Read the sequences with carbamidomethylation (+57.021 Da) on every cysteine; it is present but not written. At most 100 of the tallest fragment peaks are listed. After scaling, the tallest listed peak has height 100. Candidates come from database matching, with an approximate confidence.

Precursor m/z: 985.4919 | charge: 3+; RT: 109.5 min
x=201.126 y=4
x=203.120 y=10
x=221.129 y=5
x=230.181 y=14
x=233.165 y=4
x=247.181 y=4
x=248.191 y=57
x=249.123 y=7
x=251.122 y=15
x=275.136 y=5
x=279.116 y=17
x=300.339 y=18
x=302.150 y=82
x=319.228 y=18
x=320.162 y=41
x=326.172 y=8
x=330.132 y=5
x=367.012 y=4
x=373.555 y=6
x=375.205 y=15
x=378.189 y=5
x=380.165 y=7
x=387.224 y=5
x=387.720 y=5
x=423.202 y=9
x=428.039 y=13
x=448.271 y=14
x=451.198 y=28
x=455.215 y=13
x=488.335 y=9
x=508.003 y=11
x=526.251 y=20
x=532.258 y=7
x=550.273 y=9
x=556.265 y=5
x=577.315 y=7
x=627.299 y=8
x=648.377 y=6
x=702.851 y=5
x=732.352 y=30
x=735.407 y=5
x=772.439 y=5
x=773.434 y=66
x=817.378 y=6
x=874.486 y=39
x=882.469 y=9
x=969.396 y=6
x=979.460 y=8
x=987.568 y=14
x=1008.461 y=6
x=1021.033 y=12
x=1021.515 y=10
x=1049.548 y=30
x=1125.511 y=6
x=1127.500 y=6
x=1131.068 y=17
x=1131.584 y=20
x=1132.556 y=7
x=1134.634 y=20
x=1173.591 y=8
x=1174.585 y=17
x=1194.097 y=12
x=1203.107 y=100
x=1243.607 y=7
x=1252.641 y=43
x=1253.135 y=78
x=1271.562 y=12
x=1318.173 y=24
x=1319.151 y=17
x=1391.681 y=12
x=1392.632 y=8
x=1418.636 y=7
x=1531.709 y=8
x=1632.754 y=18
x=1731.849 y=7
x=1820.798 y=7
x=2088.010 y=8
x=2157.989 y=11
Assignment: ATFMVGSYGPR[Label:13C(6)]PEEYEFLTPVEEAPK[Label:2H(4)]
Confidence in the match: 99%
Chemical formula: C129[13C]6H194[2H]4N30O42S
Calculated monoisotopic mass: 2953.4453 Da
Precursor mass error: +2.9 ppm
Matched intensity: 71%
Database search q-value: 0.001
Protein's organism: Homo sapiens
Neutral mass: 2953.454 Da
Fragment ions: int. TF-CO = 221.13, y2-H2O = 230.18, y2 = 248.19, int. TF = 249.12, int. FM-CO = 251.12, int. FM = 279.12, b3-H2O = 302.15, y3 = 319.23, b3 = 320.16, int. PVE = 326.17, int. EEA = 330.13, int. TFM = 380.17, y7 2+ = 387.22, y4 = 448.27, b4 = 451.20, int. PVEE = 455.22, int. PVEEA = 526.25, b5-H2O = 532.26, b5 = 550.27, y5 = 577.32, b12-NH3 2+ = 627.30, y7 = 773.43, y8 = 874.49, y9 = 987.57, y17 2+ = 1021.03, y18 2+ = 1049.55, y19 2+ = 1131.07, y10 = 1134.63, b11 = 1173.59, y20 2+ = 1174.59, y21-H2O 2+ = 1194.10, y21 2+ = 1203.11, y22-H2O 2+ = 1243.61, y22 2+ = 1252.64, y22 2+ isotope = 1253.14, y23 2+ = 1318.17, y24 2+ = 1391.68, b16 = 1820.80

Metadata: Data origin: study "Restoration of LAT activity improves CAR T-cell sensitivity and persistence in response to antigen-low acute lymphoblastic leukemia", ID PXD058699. Sample from Homo sapiens. The peptides come from proteins digested with trypsin. Fragment spectra were generated by HCD and measured on Q Exactive HF-X.